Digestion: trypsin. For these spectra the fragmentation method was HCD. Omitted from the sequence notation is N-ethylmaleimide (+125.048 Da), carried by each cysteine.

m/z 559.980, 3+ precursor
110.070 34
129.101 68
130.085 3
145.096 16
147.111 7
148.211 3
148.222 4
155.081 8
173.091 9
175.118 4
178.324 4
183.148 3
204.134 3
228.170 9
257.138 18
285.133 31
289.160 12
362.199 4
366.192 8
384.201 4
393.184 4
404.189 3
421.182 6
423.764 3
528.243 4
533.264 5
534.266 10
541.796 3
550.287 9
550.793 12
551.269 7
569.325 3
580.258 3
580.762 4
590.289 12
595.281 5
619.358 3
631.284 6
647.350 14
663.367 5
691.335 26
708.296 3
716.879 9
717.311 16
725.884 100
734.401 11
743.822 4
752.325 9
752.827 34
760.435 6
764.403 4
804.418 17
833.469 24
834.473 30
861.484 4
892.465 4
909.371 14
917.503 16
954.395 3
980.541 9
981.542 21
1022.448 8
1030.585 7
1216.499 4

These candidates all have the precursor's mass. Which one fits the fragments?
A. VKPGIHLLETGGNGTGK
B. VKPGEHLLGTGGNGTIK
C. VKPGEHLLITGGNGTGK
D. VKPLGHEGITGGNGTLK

Best fit: C
Series b and y, matched ions: 8 for A, 6 for B, 11 for C and 4 for D.

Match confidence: 0.99
Ions assigned:
725.884,y15^2
129.101,y1-H2O
110.070,immonium H
691.335,y8
804.418,y9
917.503,y10
647.350,internal PGEHLL
590.289,y7
534.266,internal PGEHL
173.091,y4-NH3^2
228.170,b2
716.879,y15-H2O^2
1030.585,y11
147.111,y1
421.182,internal PGEH
533.264,y6
362.199,y4
130.085,y1-NH3
204.134,y2
Apparently also in the isolation window: HFVALSTNTK [z=2] - b2 285.133, b3 384.201, y6 663.367, y7 734.401, y8 833.469, y9 980.541